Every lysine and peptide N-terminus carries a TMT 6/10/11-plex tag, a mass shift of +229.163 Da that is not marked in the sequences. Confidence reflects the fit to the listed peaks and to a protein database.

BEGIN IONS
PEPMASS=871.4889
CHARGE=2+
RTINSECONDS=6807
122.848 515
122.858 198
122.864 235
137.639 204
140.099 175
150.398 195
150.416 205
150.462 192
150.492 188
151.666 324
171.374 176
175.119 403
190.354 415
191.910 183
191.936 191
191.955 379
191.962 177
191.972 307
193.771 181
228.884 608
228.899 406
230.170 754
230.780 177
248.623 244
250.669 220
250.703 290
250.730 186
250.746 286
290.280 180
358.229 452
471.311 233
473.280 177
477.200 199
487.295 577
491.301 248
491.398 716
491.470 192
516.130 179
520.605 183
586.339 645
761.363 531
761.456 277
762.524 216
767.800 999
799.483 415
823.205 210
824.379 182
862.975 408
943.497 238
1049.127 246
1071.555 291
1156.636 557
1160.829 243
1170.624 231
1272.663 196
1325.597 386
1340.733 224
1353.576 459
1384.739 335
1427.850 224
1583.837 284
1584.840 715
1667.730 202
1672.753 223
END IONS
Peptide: QLDLEDQVVAINR
Match confidence: 99%
Monoisotopic mass: 1740.9573 Da; Share of listed intensity explained: 26%; From protein: Small ribosomal subunit protein uS5 (rpsE, A0A2A5L336); Species: Lacticaseibacillus rhamnosus; Measured neutral mass: 1740.963 Da; Cleavage: one end was not made by the enzyme; Residues whose order the peaks leave open: L4-D6, I11-N12
Annotation: y1 at 175.119, y4 at 473.280, y7 at 799.483, y10 at 1156.636, y12 at 1384.739, b1 at 358.229, b2 at 471.311, b3 at 586.339, b6 at 943.497, b7 at 1071.555, b8 at 1170.624, b10 at 1340.733, p-NH3++ at 862.975, whole tag at 230.170

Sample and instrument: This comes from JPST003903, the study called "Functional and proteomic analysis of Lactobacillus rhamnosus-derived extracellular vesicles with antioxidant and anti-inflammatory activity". Derived from Lacticaseibacillus rhamnosus. Sample conditions: strain: BS-Pro-8 (KCTC 15876BP); material: bacterial vesicles (extracellular vesicles and cell-derived vesicles, pooled); method: TMT 6-plex, nano-LC C18, Orbitrap Exploris 480; tmt channels: extracellular vesicles and cell-derived vesicles. Proteolysis: trypsin. For these spectra the fragmentation method was HCD.